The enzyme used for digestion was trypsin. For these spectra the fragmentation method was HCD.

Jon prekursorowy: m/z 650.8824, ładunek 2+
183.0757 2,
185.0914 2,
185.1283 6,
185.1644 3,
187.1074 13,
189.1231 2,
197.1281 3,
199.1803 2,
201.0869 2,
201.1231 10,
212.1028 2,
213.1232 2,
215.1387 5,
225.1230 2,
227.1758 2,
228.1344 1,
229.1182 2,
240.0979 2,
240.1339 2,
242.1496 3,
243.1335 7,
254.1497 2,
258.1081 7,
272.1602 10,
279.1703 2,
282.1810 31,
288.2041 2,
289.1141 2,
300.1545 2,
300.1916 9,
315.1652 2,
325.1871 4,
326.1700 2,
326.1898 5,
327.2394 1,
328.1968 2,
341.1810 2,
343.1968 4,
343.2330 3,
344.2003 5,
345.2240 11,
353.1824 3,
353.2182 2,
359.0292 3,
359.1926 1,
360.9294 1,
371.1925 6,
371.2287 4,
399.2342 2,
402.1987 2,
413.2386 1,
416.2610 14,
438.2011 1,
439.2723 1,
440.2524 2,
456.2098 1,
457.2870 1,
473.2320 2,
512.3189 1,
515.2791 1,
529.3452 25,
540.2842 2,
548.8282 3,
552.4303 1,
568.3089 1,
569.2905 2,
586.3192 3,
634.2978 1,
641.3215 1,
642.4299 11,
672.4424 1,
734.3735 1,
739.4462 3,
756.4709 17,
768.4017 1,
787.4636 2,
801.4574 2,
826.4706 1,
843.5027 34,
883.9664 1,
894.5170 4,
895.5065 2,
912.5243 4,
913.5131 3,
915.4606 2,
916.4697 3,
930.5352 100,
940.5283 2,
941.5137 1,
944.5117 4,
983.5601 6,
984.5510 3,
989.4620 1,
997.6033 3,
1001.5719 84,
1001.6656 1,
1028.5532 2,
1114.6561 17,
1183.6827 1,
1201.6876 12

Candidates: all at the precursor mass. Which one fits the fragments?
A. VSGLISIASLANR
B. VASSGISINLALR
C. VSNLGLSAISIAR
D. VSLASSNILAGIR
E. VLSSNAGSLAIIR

It is D, VSLASSNILAGIR. Compare the matched b and y ions: 3 for A, 4 for B, 3 for C, 14 for D and 5 for E.

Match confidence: 99%
Identified fragments:
m/z 185.13: int. LA
m/z 187.11: b2
m/z 199.18: int. IL-CO
m/z 201.12: int. SL
m/z 227.18: int. IL
m/z 228.13: int. NI
m/z 242.15: int. LAG
m/z 254.15: int. SLA-H2O
m/z 272.16: int. SLA
m/z 282.18: b3-H2O
m/z 288.20: y2
m/z 289.11: int. SSN
m/z 300.19: b3
m/z 315.17: int. SNI
m/z 328.20: y3-NH3
m/z 343.23: a4
m/z 345.22: y3
m/z 353.22: b4-H2O
m/z 359.19: int. SLAS
m/z 371.23: b4
m/z 399.23: y4-NH3
m/z 402.20: int. SSNI
m/z 416.26: y4
m/z 440.25: b5-H2O
m/z 512.32: y5-NH3
m/z 529.35: y5
m/z 548.83: y11-H2O²⁺
m/z 641.32: b7-H2O
m/z 642.43: y6
m/z 739.45: y7-NH3
m/z 756.47: y7
m/z 826.47: y8-NH3
m/z 843.50: y8
m/z 912.52: y9-H2O
m/z 913.51: y9-NH3
m/z 930.54: y9
m/z 983.56: y10-H2O
m/z 984.55: y10-NH3
m/z 1001.57: y10
m/z 1114.66: y11
m/z 1183.68: y12-H2O
m/z 1201.69: y12